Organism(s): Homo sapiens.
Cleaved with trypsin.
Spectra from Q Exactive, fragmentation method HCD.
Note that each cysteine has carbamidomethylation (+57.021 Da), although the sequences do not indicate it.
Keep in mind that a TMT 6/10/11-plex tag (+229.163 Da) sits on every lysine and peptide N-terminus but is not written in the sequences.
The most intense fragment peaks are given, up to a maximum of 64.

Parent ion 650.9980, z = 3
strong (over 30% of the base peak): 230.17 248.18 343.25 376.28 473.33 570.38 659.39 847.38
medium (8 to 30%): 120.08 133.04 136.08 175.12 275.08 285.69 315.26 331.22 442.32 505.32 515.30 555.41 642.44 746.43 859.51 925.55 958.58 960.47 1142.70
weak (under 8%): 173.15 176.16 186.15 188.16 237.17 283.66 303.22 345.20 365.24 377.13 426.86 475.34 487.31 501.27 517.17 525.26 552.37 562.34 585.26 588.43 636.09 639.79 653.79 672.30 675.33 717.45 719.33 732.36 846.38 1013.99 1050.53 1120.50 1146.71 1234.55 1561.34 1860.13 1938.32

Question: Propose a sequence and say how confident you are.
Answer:
#1 TPSCGDICNFPPK (99%)

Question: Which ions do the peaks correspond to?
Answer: 376.28 y1 +K; 473.33 y2 +P; 237.17 y2++; 570.38 y3 +P; 285.69 y3++; 717.45 y4 +F; 331.22 b1 +T; 515.30 b3 +PS; 675.33 b4 +C; 732.36 b5 +G; 847.38 b6 +D; 960.47 b7 +I; 1120.50 b8 +C; 1234.55 b9 +N; 552.37 y3-H2O; 303.22 a1; 487.31 a3; 275.08 int(CN); 517.17 int(PSCGD); 120.08 imm. F; 133.04 imm. C(cam); 230.17 intact tag

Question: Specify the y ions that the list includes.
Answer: y1, y2, y3 and y4.

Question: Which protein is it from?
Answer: C4b-binding protein alpha chain (C4BPA, P04003), residues 419 to 431.

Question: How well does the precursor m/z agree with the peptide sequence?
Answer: By calculation the m/z is 650.9988, which means an error of -1.2 ppm.